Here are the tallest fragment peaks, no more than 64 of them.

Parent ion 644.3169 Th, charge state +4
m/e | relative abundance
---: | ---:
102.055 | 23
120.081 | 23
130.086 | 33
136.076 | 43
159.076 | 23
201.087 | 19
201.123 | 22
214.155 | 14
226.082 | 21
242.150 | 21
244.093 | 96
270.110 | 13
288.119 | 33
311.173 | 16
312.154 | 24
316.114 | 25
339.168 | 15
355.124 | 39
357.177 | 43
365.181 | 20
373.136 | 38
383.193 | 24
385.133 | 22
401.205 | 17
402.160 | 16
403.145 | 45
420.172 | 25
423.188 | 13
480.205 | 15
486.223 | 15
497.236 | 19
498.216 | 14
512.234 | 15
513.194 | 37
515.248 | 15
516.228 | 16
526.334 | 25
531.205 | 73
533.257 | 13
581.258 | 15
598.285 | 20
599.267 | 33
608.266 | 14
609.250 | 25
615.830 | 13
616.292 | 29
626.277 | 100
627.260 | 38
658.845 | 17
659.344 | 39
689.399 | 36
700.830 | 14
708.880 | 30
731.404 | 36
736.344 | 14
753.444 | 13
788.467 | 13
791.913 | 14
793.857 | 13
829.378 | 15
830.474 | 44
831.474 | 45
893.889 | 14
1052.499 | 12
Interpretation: K[Carbamidomethyl]GALVYVEADAANYVFERDDGSK (very low)
Fragment annotation: y6++ 339.168, y9 1052.499, y12++ 700.830, y13++ 736.344, y14++ 793.857, y15++ 829.378, b5 526.334, b6 689.399, b7 788.467, y1-NH3 130.086, imm. E 102.055, imm. F 120.081, imm. Y 136.076

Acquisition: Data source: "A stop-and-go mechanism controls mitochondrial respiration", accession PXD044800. Organism(s): Saccharomyces cerevisiae. Digestion of the proteins employed trypsin. Instrument used: Orbitrap Exploris 480.